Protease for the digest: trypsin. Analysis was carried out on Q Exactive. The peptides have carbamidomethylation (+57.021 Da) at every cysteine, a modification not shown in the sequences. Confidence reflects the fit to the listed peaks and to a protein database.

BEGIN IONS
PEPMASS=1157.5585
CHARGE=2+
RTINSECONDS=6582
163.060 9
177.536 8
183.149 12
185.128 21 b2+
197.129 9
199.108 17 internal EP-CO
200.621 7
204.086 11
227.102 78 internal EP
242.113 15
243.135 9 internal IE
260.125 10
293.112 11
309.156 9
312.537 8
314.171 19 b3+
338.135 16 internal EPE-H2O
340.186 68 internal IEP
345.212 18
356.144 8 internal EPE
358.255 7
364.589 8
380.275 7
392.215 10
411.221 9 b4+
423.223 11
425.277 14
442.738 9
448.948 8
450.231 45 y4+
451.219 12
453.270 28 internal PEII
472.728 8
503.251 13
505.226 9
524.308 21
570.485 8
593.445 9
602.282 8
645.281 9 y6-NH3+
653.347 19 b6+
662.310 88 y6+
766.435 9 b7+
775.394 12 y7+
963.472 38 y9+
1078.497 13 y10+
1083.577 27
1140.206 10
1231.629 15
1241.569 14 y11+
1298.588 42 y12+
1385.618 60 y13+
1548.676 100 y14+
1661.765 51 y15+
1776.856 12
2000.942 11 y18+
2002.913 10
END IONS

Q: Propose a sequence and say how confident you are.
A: AIEPEIIYSGYDSTLPDTSSR
Match probability: 98%

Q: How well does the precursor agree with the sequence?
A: +0.5 ppm, based on a calculated m/z of 1157.5579.

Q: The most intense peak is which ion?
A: The signal at m/z 1548.676 corresponds to y14+, namely the last 14 residues (YSGYDSTLPDTSSR), charge 1+.